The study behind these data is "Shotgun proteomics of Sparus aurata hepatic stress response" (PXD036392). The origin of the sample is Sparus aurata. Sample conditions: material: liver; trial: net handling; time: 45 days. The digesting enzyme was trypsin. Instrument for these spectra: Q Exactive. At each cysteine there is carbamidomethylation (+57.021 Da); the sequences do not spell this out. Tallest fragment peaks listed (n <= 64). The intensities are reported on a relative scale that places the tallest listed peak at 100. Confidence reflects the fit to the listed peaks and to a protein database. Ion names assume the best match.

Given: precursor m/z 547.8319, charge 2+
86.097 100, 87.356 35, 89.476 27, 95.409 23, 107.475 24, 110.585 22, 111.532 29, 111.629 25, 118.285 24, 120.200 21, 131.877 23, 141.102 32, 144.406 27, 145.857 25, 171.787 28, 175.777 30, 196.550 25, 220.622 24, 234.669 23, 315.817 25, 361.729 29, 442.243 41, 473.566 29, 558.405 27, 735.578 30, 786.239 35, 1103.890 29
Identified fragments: imm L/I at 86.097 | y_5 at 558.405
Top hit: SYTKGKLLGK - low
Precursor neutral mass: 1093.649 Da